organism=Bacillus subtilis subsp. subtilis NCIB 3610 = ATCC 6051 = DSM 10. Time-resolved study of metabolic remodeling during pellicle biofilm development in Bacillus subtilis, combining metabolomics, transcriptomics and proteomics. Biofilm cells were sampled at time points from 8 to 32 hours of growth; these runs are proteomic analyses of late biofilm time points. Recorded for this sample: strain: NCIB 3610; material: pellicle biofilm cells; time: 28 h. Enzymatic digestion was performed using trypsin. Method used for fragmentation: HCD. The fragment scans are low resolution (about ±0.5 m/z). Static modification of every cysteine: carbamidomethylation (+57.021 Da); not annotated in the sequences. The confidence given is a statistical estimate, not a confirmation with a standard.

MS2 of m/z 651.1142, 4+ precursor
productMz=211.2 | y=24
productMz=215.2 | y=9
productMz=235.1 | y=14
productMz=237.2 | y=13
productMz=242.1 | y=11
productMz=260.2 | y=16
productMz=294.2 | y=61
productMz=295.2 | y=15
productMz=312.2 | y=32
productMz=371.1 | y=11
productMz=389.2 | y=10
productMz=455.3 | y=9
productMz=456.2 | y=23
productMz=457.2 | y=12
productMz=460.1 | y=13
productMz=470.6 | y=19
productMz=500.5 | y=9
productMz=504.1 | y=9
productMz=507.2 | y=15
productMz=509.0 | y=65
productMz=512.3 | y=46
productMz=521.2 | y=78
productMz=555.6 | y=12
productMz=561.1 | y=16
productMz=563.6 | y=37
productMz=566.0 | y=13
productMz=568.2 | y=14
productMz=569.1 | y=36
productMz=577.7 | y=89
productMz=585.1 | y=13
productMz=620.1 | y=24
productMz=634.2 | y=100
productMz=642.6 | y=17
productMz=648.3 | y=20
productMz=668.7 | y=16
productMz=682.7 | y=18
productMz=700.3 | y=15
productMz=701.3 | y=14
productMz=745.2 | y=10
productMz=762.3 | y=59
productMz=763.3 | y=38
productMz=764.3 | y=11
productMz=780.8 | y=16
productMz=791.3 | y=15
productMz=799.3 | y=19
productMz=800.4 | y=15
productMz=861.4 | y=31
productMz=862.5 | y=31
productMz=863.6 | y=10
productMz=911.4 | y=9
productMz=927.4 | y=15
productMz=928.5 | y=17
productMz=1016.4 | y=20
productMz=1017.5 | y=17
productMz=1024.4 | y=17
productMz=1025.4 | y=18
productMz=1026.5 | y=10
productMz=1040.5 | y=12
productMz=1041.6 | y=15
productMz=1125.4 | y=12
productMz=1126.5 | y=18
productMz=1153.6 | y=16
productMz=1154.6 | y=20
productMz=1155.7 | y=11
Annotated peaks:
ion	m/z
y2 +IK	260.2
y3 +E	389.2
y4 +A	460.1
y5 +T	561.1
y6 +S	648.3
y7 +N	762.3
y8 +V	861.4
y9 +Y	1024.4
y10 +T	1125.4
y12++ +PL	668.7
b2 +KL	242.1
b4 +QH	507.2
b9	1040.5
b10 +I	1153.6
b10++	577.7
b11++ +I	634.2
b12++ +P	682.7
y3-H2O	371.1
y11++ or b5	620.1
b16-H2O++ or a8	911.4
y7 iso1	763.3
Peptide: KLQHIFGDTIIPLTYVNSTAEIK
Probability correct: 99%
Modified residues: none
Monoisotopic mass: 2600.4214 Da
Mass error: +2.4 ppm
Explained intensity: 38%
Bonds covered: 15 of 22
Species: Bacillus subtilis
Neutral mass: 2600.428 Da
Residues the ladder does not order: K1-L2, Q3-H4, I5-T9, I22-K23